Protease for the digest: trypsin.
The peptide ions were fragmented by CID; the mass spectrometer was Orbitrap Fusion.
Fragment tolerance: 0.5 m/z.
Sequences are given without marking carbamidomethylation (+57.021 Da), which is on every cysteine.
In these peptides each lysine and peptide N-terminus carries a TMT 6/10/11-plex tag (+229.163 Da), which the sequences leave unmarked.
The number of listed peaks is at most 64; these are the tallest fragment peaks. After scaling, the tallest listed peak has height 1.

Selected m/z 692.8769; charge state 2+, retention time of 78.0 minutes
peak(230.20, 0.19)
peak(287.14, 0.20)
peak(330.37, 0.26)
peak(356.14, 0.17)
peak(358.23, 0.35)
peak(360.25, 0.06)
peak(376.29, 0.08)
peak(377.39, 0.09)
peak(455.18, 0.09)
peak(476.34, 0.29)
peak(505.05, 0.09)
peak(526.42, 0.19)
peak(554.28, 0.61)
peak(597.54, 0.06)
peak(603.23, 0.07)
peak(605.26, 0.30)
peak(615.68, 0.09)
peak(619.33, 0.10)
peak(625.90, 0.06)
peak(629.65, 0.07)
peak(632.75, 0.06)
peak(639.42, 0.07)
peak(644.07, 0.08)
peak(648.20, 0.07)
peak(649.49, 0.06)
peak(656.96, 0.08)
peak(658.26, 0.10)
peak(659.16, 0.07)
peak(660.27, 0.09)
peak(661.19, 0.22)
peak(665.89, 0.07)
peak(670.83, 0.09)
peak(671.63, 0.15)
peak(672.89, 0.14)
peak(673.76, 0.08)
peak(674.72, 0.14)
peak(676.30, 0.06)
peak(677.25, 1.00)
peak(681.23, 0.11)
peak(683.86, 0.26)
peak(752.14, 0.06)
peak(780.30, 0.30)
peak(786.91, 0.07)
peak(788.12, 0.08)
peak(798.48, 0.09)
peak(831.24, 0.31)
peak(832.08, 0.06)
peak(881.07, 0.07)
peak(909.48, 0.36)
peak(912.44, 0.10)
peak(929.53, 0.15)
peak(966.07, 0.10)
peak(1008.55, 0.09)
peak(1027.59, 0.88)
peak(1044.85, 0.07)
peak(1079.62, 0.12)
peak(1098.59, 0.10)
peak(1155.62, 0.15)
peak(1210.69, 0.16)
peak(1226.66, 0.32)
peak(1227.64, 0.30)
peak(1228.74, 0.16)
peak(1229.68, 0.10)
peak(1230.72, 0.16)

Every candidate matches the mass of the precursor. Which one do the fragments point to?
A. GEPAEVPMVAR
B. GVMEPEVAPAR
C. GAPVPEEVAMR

Pick C, GAPVPEEVAMR. Looking at matched b and y ions, we get 6 for A, 3 for B and 15 for C.

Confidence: 0.99
Interpreted peaks: 287.14 b1+ | 330.37 a2+ | 358.23 b2+ | 360.25 y3-NH3+ | 377.39 y3+ | 455.18 b3+ | 476.34 y4+ | 526.42 a4+ | 554.28 b4+ | 605.26 y5+ | 683.86 precursor-H2O++ | 780.30 b6+ | 831.24 y7+ | 832.08 y7+ 13C | 909.48 b7+ | 912.44 y8-H2O+ | 1008.55 b8+ | 1027.59 y9+ | 1079.62 b9+ | 1098.59 y10+ | 1210.69 b10+